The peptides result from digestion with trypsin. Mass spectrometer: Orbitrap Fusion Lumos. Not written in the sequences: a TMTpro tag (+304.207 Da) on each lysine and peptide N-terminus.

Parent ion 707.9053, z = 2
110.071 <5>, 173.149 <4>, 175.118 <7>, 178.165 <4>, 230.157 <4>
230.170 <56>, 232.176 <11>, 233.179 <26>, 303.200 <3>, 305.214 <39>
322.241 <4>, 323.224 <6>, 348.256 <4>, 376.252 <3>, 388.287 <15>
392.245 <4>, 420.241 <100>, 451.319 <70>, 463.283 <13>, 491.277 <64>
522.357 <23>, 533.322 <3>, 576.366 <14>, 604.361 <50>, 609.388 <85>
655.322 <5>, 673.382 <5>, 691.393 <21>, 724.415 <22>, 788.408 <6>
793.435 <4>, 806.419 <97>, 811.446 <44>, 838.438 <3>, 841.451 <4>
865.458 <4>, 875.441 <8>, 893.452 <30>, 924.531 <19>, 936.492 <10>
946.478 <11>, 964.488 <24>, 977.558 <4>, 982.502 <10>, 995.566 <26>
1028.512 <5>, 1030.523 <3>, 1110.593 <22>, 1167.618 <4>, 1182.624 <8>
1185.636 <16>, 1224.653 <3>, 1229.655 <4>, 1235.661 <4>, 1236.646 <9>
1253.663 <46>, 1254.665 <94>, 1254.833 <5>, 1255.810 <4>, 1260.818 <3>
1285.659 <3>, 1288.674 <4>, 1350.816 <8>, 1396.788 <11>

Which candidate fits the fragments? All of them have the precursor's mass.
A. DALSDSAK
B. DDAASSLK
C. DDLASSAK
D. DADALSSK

Option A.

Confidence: very strong, 99%
Peak identities:
451.319	y1
522.357	y2
609.388	y3
724.415	y4
811.446	y5
924.531	y6
995.566	y7
420.241	b1
491.277	b2
604.361	b3
691.393	b4
806.419	b5
893.452	b6
964.488	b7
793.435	y5-H2O
977.558	y7-H2O
673.382	b4-H2O
788.408	b5-H2O
875.441	b6-H2O
946.478	b7-H2O
392.245	a1
463.283	a2
576.366	a3
865.458	a6
936.492	a7
305.214	intact tag